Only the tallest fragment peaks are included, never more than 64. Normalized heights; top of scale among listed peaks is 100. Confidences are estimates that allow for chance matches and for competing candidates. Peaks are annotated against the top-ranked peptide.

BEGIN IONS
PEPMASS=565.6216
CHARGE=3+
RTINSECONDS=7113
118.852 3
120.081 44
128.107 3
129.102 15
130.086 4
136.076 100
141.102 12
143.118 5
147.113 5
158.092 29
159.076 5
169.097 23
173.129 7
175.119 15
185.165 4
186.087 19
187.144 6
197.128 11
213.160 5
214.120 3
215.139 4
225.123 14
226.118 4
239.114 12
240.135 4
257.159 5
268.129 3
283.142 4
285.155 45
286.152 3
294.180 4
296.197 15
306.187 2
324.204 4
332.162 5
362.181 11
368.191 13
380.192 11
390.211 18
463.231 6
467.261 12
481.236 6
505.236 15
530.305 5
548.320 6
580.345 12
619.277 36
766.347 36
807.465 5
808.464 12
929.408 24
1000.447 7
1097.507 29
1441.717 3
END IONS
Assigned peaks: [(120.08, "imm(F)"), (136.08, "imm(Y)"), (141.10, "int(PA-CO)"), (158.09, "a2"), (169.10, "int(PA)"), (175.12, "y1"), (185.17, "int(VI-CO)"), (186.09, "b2"), (187.14, "int(IT-CO)"), (197.13, "int(VP)"), (213.16, "int(VI)"), (215.14, "int(IT)"), (257.16, "a3"), (268.13, "b3-NH3"), (285.16, "b3"), (286.15, "y2-NH3"), (332.16, "int(PAY)"), (390.21, "y3"), (505.24, "y4"), (580.35, "b6-H2O"), (619.28, "y5"), (766.35, "y6"), (929.41, "y7"), (1000.45, "y8"), (1097.51, "y9")]
Match: NAVITVPAYFNDSQR [99%]
Molecular formula: C75H115N21O24
Precursor mass error: +0.3 ppm
Matched intensity: 72%
Backbone bonds with an ion: 10 of 14
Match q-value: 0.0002
Neutral mass: 1693.843 Da

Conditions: The sample was taken from Mus musculus. Sample conditions: material: whole brain lysate immunoprecipitate; treatment: anti-Gαo IP, GTPγS; dose: 100 µM nucleotide; extract: gel plug in-gel tryptic digest. Proteolysis: trypsin. Acquisition: HCD on Q Exactive Plus.